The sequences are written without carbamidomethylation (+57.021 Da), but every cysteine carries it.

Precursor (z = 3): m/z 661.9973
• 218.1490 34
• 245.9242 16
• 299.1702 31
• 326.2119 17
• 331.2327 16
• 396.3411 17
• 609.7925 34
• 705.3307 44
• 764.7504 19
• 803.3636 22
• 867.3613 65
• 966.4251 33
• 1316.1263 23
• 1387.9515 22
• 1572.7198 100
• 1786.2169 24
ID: QGLIYYNSDRDEQALAK
Estimated probability: 0.90
Modified residues: none
Chemical formula: C86H134N24O30
Precursor error: +0.2 ppm
Protein match: Tetratricopeptide repeat-containing protein (SAMN05444388_10615, A0A1M5PRA7)
Protein positions: 654-670
Ions assigned: 218.15 y2; 331.23 y3; 705.33 y12++; 1572.72 y13; 299.17 b3

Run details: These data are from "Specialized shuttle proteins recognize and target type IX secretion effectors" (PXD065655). The sample under study is from Flavobacterium johnsoniae. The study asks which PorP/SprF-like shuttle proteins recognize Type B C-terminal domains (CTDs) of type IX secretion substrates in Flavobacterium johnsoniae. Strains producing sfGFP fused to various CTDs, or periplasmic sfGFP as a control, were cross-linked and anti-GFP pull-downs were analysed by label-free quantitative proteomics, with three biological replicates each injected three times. Peptides were produced with trypsin as the protease. Instrument used: Q Exactive Plus. Peaks come from MaxQuant's processed lists, in which most multiply charged fragments are given as 1+.